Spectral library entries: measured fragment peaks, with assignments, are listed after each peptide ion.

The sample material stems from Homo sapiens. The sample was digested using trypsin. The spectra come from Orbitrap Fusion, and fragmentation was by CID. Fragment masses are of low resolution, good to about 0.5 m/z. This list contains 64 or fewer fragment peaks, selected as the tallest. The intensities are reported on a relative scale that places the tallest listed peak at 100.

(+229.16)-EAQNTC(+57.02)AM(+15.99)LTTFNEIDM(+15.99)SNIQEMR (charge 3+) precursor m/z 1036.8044
435.21,9[y(3)]  503.03,6  563.15,22[y(4)]  564.07,6[y(4) isotope]  576.14,8  676.15,7[y(5)]  683.30,5  716.35,7
725.24,8  767.20,8  773.19,5  790.18,9[y(6)]  798.90,6  822.00,6[y(13)++]  875.03,6  877.25,11[y(7)]
878.37,8  920.02,5  928.59,14  929.40,29[b(14)++]  933.24,10[b(6)]  976.11,5  979.54,8[y(16)++]  983.27,11
984.36,5  986.54,5  991.35,9  995.74,5  996.73,5  1000.13,6  1001.05,9  1004.69,52
1005.91,5  1009.97,26  1013.55,5  1015.75,35  1018.91,17  1020.98,5  1025.13,10  1048.89,23
1139.11,17[y(9)]  1140.15,14[y(9) isotope]  1150.32,5  1151.28,9[b(8)]  1252.21,8[y(10)]  1253.29,6[y(10) isotope]  1264.40,14[b(9)]  1265.27,14[b(9) isotope]
1273.84,100[b(20)++]  1275.17,6  1312.52,5  1338.22,8  1365.44,13[b(10)]  1366.48,10[b(10) isotope]  1393.45,7  1402.31,15[b(22)++]
1403.24,6  1466.71,7[b(11)]  1467.86,11[b(23)++]  1468.64,7  1495.64,5[y(12)]  1496.62,6[y(12) isotope]  1613.83,11[b(12)]  1614.74,6[b(12) isotope]
Posterior probability: 0.99